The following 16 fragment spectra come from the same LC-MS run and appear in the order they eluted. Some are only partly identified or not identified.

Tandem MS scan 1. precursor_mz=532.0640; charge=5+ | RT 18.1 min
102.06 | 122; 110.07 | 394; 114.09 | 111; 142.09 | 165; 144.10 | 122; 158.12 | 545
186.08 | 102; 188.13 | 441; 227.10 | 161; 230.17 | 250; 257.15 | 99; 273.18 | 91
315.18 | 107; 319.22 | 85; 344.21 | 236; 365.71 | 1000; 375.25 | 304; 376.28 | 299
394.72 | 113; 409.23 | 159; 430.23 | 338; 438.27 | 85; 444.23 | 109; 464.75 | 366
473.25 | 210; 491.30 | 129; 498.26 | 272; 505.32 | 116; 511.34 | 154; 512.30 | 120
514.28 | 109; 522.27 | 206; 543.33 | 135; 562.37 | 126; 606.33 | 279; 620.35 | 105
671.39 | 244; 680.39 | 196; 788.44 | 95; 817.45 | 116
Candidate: (tmt)-HALEHPEPESEQN(deam)GLERPGSGR (0.80)
What each peak is:
473.25  y5+
315.18  y6++
464.75  y9++
438.27  b2+
680.39  b4+
817.45  b5+
409.23  b5++
522.27  b7++
102.06  E immonium
110.07  H immonium
230.17  cleaved tag

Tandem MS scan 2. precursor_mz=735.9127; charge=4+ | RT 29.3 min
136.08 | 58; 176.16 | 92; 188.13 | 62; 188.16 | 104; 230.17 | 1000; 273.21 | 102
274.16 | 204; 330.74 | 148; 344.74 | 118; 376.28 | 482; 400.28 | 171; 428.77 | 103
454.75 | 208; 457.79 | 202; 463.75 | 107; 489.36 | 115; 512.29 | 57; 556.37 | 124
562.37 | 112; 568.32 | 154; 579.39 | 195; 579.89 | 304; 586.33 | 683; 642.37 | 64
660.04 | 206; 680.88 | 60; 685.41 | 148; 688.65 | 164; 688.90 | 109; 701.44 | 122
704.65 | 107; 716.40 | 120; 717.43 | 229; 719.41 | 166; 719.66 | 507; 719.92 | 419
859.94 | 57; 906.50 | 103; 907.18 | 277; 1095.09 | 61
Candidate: (tmt)-TK(tmt)PEASGTENEDK(tmt)VM(ox)EIK(tmt) with an M+2 precursor (0.55); else (tmt)-TK(tmt)PEASGTEN(deam)EDK(tmt)VM(ox)EIK(tmt) with an M+1 precursor (0.05)
Either deamidation, or the instrument picked a heavier isotope.
What each peak is (best match):
376.28  y1+
489.36  y2+
344.74  b2++
457.79  b4++
701.44  y4-CH4SO+
719.41  precursor-CH4SO++++
230.17  cleaved tag
719.66  precursor-CH4SO++++ M+1
719.92  precursor-CH4SO++++ M+2

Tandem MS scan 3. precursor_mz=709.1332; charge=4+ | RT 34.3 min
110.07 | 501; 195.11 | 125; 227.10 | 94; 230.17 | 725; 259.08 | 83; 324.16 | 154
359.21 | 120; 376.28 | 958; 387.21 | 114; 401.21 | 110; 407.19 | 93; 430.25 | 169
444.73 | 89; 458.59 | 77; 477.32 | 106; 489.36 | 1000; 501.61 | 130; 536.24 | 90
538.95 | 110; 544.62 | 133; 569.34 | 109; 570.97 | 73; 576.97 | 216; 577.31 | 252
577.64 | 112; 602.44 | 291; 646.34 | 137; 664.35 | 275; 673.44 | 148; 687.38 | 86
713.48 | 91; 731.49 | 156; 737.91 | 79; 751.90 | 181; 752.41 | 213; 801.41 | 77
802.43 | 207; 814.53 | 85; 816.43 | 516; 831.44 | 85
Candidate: (tmt)-EAFSHSQK(tmt)EEPPEM(ox)ELLK(tmt) with an M+1 precursor (0.60); else (tmt)-EAFSHSQK(tmt)EEP(ox)PEMELLK(tmt) with an M+1 precursor (0.20); else (tmt)-EAFSHSQK(tmt)EEPP(ox)EMELLK(tmt) with an M+1 precursor (0.20)
The peaks do not settle the modification site.
What each peak is (best match):
376.28  y1+
489.36  y2+
602.44  y3+
731.49  y4+
359.21  b1+
430.25  b2+
577.31  b3+
664.35  b4+
801.41  b5+
401.21  b5++
444.73  b6++
687.38  b8++
458.59  b8+++
751.90  b9++
501.61  b9+++
816.43  b10++
544.62  b10+++
576.97  b11+++
713.48  y4-H2O+
814.53  y5-CH4SO+
646.34  b4-H2O+
195.11  int PP
227.10  int EP
324.16  int EPP
110.07  H immonium
230.17  cleaved tag
752.41  b9++ M+1

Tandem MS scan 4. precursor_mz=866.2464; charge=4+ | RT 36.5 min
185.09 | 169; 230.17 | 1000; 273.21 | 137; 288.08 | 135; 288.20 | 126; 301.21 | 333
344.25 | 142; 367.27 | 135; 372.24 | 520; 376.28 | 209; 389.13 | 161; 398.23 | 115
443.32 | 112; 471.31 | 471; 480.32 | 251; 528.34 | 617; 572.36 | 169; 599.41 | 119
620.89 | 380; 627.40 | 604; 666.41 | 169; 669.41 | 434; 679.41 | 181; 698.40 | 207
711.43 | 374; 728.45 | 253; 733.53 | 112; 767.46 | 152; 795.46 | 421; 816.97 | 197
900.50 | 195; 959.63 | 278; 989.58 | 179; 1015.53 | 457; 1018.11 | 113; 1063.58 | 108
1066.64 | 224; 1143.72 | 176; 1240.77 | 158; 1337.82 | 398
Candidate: (tmt)-AAVGVTGN(deam)DITTPPNK(tmt)EPPPSPEK(tmt)K(tmt) (0.98)
Precursor error: -0.7 ppm
What each peak is:
376.28  y1+
733.53  y2+
367.27  y2++
959.63  y4+
480.32  y4++
1143.72  y6+
572.36  y6++
1240.77  y7+
620.89  y7++
1337.82  y8+
669.41  y8++
1018.11  y12++
1066.64  y13++
711.43  y13+++
301.21  b1+
372.24  b2+
471.31  b3+
528.34  b4+
627.40  b5+
728.45  b6+
900.50  b8+
1015.53  b9+
767.46  b7-H2O+
273.21  a1+
344.25  a2+
443.32  a3+
599.41  a5+
185.09  int PS
288.08  int GN(deam)D
389.13  int TGN(deam)D
666.41  int PPNK(tmt)
698.40  int PNK(tmt)E
795.46  int PPNK(tmt)E
230.17  cleaved tag

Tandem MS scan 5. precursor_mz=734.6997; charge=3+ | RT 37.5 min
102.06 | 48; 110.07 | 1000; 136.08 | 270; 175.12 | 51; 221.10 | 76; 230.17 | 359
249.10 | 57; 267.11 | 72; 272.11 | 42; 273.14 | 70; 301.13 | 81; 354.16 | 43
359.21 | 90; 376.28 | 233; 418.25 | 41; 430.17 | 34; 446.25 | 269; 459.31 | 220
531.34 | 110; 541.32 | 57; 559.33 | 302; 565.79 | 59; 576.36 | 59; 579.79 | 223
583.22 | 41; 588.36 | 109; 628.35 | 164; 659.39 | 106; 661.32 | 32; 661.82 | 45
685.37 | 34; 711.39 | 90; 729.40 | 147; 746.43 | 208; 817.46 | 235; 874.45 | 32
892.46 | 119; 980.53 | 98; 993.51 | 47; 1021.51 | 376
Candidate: (tmt)-ESLS(-h2o)TYEHYASAEM(ox)K(tmt) (0.80); else (tmt)-ESLST(-h2o)YEHYASAEM(ox)K(tmt) (0.10)
The peaks do not settle the modification site.
What each peak is (best match):
376.28  y1+
359.21  b1+
446.25  b2+
559.33  b3+
628.35  b4+
729.40  b5+
892.46  b6+
1021.51  b7+
579.79  b8++
661.32  b9++
459.31  y2-CH4SO+
588.36  y3-CH4SO+
659.39  y4-CH4SO+
746.43  y5-CH4SO+
817.46  y6-CH4SO+
980.53  y7-CH4SO+
541.32  b3-H2O+
711.39  b5-H2O+
874.45  b6-H2O+
418.25  a2+
531.34  a3+
993.51  a7+
249.10  int EH-H2O
267.11  int EH
273.14  int HY-CO
301.13  int HY
430.17  int YEH
102.06  E immonium
110.07  H immonium
136.08  Y immonium
230.17  cleaved tag
661.82  b9++ M+1

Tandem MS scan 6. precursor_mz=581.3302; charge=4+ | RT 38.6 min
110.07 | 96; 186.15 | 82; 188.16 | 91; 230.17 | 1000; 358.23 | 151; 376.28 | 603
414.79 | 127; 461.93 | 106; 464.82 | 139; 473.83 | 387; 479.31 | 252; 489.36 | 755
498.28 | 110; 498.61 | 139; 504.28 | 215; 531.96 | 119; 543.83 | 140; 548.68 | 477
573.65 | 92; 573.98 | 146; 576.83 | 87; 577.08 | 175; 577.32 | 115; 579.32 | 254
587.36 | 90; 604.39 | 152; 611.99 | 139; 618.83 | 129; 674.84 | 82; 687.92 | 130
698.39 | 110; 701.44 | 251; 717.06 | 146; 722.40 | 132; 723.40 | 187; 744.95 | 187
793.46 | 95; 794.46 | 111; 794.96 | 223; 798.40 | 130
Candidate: no confident match

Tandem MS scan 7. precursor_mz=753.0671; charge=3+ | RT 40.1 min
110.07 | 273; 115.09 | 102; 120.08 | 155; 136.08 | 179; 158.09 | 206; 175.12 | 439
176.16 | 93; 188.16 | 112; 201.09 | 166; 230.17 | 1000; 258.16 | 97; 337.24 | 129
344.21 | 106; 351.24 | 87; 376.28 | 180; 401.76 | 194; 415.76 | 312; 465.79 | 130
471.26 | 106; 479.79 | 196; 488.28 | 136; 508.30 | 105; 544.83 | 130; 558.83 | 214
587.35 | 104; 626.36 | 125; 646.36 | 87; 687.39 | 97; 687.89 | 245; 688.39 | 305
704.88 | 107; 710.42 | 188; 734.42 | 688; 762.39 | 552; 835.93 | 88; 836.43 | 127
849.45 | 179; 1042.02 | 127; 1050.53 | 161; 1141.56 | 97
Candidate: (tmt)-NK(tmt)EQGTYEDFVE(me)GLR (0.85)
Precursor error: +0.1 ppm
What each peak is:
175.12  y1+
488.28  y4+
587.35  y5+
734.42  y6+
849.45  y7+
1141.56  y9+
344.21  b1+
351.24  b2++
415.76  b3++
479.79  b4++
508.30  b5++
558.83  b6++
704.88  b8++
762.39  b9++
835.93  b10++
158.09  y1-NH3+
471.26  y4-NH3+
201.09  int E(me)G
120.08  F immonium
136.08  Y immonium
230.17  cleaved tag
836.43  b10++ M+1

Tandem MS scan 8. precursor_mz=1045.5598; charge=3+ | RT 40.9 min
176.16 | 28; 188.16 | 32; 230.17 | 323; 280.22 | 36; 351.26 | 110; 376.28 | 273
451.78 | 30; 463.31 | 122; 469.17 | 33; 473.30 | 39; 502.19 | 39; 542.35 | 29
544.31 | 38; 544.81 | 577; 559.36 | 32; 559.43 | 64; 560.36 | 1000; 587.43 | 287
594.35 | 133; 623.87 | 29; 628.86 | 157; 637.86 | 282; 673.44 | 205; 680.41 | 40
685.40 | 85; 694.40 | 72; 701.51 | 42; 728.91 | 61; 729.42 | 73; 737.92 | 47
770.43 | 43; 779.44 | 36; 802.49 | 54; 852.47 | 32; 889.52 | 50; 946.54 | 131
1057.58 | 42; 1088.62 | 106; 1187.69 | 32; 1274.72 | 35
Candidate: (tmt)-K(tmt)PW(diox)ADVSLSTQGGNEQGSELPSK(tmt) (0.85)
Precursor error: +2.4 ppm
What each peak is:
376.28  y1+
463.31  y2+
560.36  y3+
673.44  y4+
802.49  y5+
889.52  y6+
946.54  y7+
587.43  b1+
451.78  b3++
1088.62  b5+
544.81  b5++
1187.69  b6+
594.35  b6++
1274.72  b7+
637.86  b7++
694.40  b8++
737.92  b9++
852.47  b11++
542.35  y3-H2O+
1057.58  y8-NH3+
628.86  b7-H2O++
685.40  b8-H2O++
728.91  b9-H2O++
779.44  b10-H2O++
559.43  a1+
502.19  int PW(diox)AD
230.17  cleaved tag
729.42  b9-H2O++ M+1

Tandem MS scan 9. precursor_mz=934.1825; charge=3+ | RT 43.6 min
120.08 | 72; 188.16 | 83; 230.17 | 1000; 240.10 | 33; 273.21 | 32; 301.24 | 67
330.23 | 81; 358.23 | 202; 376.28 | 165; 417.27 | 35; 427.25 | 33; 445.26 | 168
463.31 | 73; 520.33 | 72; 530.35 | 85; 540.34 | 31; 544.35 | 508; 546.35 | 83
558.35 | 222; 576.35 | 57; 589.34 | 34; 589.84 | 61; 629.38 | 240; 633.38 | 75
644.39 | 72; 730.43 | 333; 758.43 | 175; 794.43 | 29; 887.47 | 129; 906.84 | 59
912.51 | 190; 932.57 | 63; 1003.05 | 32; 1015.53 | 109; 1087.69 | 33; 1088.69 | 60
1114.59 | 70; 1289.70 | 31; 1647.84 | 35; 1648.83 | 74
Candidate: (tmt)-QSLAEEQVTAFVN(deam)K(tmt)PSM(ox)SK(tmt) with an M+2 precursor (0.90)
What each peak is:
376.28  y1+
463.31  y2+
794.43  y5+
576.35  y6++
358.23  b1+
445.26  b2+
558.35  b3+
629.38  b4+
758.43  b5+
887.47  b6+
1015.53  b7+
1114.59  b8+
1647.84  b13+
1003.05  b14++
546.35  y3-CH4SO+
633.38  y4-CH4SO+
1087.69  y6-CH4SO+
544.35  y6-CH4SO++
427.25  b2-H2O+
540.34  b3-H2O+
330.23  a1+
417.27  a2+
530.35  a3+
730.43  a5+
120.08  F immonium
230.17  cleaved tag
1088.69  y6-CH4SO+ M+1
1648.83  b13+ M+1

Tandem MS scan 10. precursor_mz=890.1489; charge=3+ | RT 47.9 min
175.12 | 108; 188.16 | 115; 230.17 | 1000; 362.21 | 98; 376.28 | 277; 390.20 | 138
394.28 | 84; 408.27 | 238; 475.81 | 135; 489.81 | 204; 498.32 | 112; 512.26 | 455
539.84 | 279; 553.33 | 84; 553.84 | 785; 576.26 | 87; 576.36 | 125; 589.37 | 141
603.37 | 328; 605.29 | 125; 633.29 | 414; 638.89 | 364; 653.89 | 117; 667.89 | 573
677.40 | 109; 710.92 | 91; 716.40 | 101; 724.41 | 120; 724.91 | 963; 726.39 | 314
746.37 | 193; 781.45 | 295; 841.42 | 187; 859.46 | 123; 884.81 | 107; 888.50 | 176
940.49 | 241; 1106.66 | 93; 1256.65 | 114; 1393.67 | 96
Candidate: unidentified

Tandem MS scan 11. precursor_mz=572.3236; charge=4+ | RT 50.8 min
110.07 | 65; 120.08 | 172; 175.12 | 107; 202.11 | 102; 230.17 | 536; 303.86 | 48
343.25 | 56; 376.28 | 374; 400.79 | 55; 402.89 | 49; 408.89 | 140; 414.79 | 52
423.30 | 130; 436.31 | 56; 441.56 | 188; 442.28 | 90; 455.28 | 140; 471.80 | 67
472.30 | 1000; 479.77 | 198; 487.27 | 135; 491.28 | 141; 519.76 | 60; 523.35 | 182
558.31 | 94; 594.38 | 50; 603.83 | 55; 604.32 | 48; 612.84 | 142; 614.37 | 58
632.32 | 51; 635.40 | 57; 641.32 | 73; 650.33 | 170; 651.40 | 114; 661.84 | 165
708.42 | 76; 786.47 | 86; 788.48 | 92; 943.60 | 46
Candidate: (tmt)-LK(tmt)GADPEDVITGAFK(tmt) and a calcium ion in place of two protons (+37.947 Da), position not fixed by the fragments (0.90)
What each peak is:
376.28  y1+
523.35  y2+
594.38  y3+
651.40  y4+
343.25  b1+
414.79  b4++
943.60  b5+
472.30  b5++
604.32  b7++
661.84  b8++
120.08  F immonium
230.17  cleaved tag

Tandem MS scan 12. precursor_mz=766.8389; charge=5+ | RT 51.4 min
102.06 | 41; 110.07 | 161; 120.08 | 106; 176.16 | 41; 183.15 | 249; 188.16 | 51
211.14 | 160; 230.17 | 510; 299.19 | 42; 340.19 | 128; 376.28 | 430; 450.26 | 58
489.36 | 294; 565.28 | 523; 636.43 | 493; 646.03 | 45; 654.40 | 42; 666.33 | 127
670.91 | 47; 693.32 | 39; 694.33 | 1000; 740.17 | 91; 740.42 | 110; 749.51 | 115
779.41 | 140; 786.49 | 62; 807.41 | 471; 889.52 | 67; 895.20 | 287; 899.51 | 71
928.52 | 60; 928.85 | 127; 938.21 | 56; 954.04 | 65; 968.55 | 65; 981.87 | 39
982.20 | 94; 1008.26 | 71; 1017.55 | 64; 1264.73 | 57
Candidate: (tmt)-GYDEIPLEPNDK(tmt)TEILK(tmt)EGNHLFLK(tmt) with an M+1 precursor (0.95)
What each peak is:
376.28  y1+
489.36  y2+
636.43  y3+
749.51  y4+
786.49  y14+++
895.20  y17+++
938.21  y18+++
1008.26  y20+++
450.26  b2+
565.28  b3+
694.33  b4+
807.41  b5+
1017.55  b7+
981.87  b20+++
666.33  a4+
779.41  a5+
183.15  int IP-CO
211.14  int IP
340.19  int EIP
102.06  E immonium
110.07  H immonium
120.08  F immonium
230.17  cleaved tag
982.20  b20+++ M+1

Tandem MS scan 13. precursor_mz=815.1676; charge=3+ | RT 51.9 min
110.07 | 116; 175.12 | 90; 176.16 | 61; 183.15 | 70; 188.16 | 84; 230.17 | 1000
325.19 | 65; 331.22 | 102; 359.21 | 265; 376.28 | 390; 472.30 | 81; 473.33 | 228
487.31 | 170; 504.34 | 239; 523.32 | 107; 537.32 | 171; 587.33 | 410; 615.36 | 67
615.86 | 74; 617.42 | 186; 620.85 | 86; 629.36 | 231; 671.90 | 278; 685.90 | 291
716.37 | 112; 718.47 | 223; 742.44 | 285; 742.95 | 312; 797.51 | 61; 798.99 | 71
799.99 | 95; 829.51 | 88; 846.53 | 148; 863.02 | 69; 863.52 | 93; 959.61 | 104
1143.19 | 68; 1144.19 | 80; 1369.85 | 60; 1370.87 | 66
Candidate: (tmt)-ELDEK(tmt)PSILIQTLQK(tmt) with an M+1 precursor (0.99)
What each peak is:
376.28  y1+
504.34  y2+
617.42  y3+
718.47  y4+
846.53  y5+
959.61  y6+
1369.85  y10+
359.21  b1+
472.30  b2+
587.33  b3+
716.37  b4+
537.32  b5++
629.36  b7++
685.90  b8++
742.44  b9++
798.99  b10++
863.02  b11++
487.31  y2-NH3+
829.51  y5-NH3+
331.22  a1+
230.17  cleaved tag
742.95  b9++ M+1
863.52  b11++ M+1

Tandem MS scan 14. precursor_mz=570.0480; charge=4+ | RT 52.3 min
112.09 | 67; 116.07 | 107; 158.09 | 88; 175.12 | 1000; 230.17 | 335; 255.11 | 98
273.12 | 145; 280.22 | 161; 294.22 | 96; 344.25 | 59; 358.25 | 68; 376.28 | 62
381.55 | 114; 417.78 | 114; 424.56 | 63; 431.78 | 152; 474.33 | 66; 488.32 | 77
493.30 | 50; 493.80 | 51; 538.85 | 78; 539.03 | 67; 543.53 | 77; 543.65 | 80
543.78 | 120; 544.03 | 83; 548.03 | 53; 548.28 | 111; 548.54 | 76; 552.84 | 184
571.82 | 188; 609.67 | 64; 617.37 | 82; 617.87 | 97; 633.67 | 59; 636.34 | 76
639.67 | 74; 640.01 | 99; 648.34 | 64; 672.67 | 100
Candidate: (tmt)-K(tmt)QFLEELLTTQC(cam)DR, carrying a calcium ion in place of two protons (+37.947 Da) at an undetermined site (0.90)
What each peak is:
175.12  y1+
294.22  b1++
358.25  b2++
431.78  b3++
488.32  b4++
571.82  b5++
636.34  b6++
158.09  y1-NH3+
273.12  y2-NH3+
112.09  R-NH3 immonium
230.17  cleaved tag

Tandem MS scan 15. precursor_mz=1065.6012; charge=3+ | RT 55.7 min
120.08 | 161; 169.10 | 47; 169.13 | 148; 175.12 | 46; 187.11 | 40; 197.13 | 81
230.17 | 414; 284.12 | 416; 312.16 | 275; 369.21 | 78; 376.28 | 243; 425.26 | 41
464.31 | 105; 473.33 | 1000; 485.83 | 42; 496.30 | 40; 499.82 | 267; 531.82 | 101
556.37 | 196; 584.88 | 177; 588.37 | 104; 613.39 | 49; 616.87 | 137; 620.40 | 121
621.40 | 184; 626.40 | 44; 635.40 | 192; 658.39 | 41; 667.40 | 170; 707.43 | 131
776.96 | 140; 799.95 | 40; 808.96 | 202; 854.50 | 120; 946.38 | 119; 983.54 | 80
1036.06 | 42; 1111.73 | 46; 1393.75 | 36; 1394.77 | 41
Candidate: (tmt)-K(tmt)M(ox)VTGALGTPADLAPVDVEFSFPK(tmt) with an M+1 precursor (0.99)
What each peak is:
376.28  y1+
473.33  y2+
620.40  y3+
707.43  y4+
854.50  y5+
983.54  y6+
1393.75  y10+
496.30  b5++
531.82  b6++
588.37  b7++
667.40  b9++
808.96  b12++
1111.73  b7-CH4SO+
658.39  b9-H2O++
799.95  b12-H2O++
169.10  int PA
169.13  int PV-CO
197.13  int PV
284.12  int PAD
312.16  int PVD
369.21  int LGTP
120.08  F immonium
230.17  cleaved tag
621.40  y3+ M+1

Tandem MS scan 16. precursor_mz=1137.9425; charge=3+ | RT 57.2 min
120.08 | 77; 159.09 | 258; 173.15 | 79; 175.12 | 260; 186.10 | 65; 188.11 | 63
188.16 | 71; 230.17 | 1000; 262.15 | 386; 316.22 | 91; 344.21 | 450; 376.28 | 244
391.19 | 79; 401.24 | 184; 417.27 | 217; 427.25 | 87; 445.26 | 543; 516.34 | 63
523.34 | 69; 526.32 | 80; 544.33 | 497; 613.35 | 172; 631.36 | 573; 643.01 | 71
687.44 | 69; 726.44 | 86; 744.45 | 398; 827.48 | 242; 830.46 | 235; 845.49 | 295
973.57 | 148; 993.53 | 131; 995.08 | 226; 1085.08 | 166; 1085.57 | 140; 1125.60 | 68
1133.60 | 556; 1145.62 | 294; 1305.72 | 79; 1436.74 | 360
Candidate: (tmt)-NTVSLTWNPPK(tmt)YDGGSEIINYVLESR with an M+1 precursor (0.99)
What each peak is:
175.12  y1+
262.15  y2+
391.19  y3+
993.53  y8+
1436.74  y13+
1085.08  y17++
1133.60  y18++
344.21  b1+
445.26  b2+
544.33  b3+
631.36  b4+
744.45  b5+
845.49  b6+
1145.62  b8+
427.25  b2-H2O+
526.32  b3-H2O+
613.35  b4-H2O+
726.44  b5-H2O+
827.48  b6-H2O+
316.22  a1+
417.27  a2+
516.34  a3+
830.46  int PPK(tmt)YD
159.09  W immonium
230.17  cleaved tag

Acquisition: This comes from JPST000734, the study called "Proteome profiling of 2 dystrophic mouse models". The sample comes from Mus musculus. Sample details: strain: C57BL/6 background; material: tibialis anterior muscle; health: mixed: healthy and Duchenne muscular dystrophy models; time: 80 weeks of age; multiplexed genotypes: wild type, mdx, mdx52 (3 mice each); fraction: IEF fraction 62. The digest was prepared with trypsin. The fragmentation method was HCD, and the measurements were made on Q Exactive.